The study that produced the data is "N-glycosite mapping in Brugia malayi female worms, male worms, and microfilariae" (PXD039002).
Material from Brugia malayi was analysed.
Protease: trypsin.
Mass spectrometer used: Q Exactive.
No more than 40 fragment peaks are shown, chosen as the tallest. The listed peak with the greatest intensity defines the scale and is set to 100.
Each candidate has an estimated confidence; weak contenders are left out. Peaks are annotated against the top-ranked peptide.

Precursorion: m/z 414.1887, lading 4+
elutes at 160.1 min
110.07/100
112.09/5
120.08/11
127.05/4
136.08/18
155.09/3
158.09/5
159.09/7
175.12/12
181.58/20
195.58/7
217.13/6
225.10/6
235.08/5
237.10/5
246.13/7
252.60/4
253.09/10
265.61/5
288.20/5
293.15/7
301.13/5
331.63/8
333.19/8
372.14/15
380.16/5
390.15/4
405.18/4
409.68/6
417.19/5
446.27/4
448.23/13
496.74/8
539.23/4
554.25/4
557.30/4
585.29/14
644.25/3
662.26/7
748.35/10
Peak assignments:
  175.12 y1
  288.20 y2
  448.23 y3
  585.29 y4
  293.15 y4^2
  748.35 y5
  496.74 y7^2
  253.09 b2
  127.05 b2^2
  390.15 b3
  195.58 b3^2
  662.26 b6
  331.63 b6^2
  380.16 b7^2
  158.09 y1-NH3
  235.08 b2-H2O
  372.14 b3-H2O
  237.10 b4-H2O^2
  265.61 b5-H2O^2
  644.25 b6-H2O
  225.10 a2
  409.68 precursor-H2O^4
  301.13 YH internal
  110.07 imm. H
  112.09 imm. R-NH3
  120.08 imm. F
  136.08 imm. Y
Proposed peptides:
#1 HDHTGNPFYHC[Carbamidomethyl]IR (confident)
Modified residues: carbamidomethylation on C11 | Chemical formula: C72H100N24O20S | Calculated mass: 1652.7266 Da | Error: -0.6 ppm | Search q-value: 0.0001 | Order taken from the database: H1-D2, T4-N6
Probably co-isolated: RMEHWEHAQITGR, charge 4, m/z 413.45; its peaks: y3 333.19, b3 417.19, y4 446.27, b4 554.25